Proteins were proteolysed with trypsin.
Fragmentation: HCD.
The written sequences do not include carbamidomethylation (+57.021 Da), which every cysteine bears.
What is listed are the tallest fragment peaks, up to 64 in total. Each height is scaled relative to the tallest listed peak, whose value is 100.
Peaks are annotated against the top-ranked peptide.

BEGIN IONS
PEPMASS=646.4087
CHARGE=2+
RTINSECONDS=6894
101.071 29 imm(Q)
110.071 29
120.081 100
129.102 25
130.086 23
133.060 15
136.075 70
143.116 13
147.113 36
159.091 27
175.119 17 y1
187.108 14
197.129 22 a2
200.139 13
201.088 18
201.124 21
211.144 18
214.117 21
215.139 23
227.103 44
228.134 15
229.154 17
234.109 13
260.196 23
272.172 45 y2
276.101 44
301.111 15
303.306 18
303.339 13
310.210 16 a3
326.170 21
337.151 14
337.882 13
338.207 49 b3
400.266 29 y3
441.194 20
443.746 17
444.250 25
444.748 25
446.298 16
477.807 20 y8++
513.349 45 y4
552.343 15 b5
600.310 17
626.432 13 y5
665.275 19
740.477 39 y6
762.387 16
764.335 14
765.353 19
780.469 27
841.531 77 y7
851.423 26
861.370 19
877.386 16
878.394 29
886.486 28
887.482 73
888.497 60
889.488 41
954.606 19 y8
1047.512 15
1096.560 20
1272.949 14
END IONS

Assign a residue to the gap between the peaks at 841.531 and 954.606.
The residue matching the gap of 113.075 is leucine or isoleucine (L/I), residue mass 113.084.

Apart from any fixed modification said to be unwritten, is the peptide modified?
Yes. The peptide carries the following: cyclisation to pyroglutamate on the N-terminus.

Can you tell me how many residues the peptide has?
Peptide length = 11 residues.

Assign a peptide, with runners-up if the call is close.
1. [Gln->pyro-Glu]-QILLTNIIKPR: 0.99

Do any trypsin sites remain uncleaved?
Missed cleavages: none.

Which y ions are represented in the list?
y1, y2, y3, y4, y5, y6, y7 and y8.

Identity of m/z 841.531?
m/z 841.531 = y7; the last 7 residues (TNIIKPR), charge 1+.